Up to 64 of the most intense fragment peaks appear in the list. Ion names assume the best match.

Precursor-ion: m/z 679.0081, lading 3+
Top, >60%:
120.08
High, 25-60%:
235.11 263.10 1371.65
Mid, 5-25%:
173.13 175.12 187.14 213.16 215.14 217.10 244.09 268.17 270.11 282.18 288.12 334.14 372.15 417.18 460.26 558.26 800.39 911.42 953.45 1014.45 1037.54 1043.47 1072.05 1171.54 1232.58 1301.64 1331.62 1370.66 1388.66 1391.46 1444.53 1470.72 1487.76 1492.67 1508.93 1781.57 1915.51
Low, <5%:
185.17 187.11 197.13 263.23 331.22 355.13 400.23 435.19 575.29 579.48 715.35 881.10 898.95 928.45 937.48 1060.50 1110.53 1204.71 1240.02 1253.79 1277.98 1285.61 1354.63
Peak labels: y1 +R 175.12, y2 +R 331.22, y3 +E 460.26, y4 +D 575.29, y8 1060.50, y10 +LQ 1301.64, y11 +S 1388.66, y12 +V 1487.76, b2 +FD 263.10, b3 +A 334.14, b4 +T 435.19, y4-NH3 558.26, y6-NH3 800.39, y7-NH3 928.45, y8-NH3 1043.47, y9-NH3 1171.54, y11-H2O 1370.66, y11-NH3 1371.65, y12-NH3 1470.72, b4-H2O 417.18, a2 235.11, internal LV-CO 185.17, internal VS 187.11, internal TL-CO 187.14, internal TL-H2O 197.13, internal LV 213.16, internal TL 215.14, internal QD 244.09, internal DAT-H2O 270.11, internal DAT 288.12, internal QDQ 372.15, imm(F) 120.08
Top candidate: FDATLVSLQDQLEDERR (99%)
PTMs: none; Elemental formula: C86H139N25O32; Calculated monoisotopic mass: 2034.0018 Da; Error: +0.3 ppm; Matched intensity: 68%; Bonds covered: 11 of 16; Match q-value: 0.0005; Source protein: Uncharacterized protein (MGAL_10B077567, A0A8B6HIW0); Location: 152-168; Organism: Mytilus galloprovincialis

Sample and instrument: The sample was prepared from Mytilus galloprovincialis. The sample: run type: fraction series; material: gills; mixed conditions: control, solvent control (acetone) and TDCPP 10 µg/L at 7 and 28 days; extract: high pH reversed-phase peptide fraction; fraction: fraction 1. The enzyme used for digestion was trypsin. The measurements were made on LTQ Orbitrap Elite.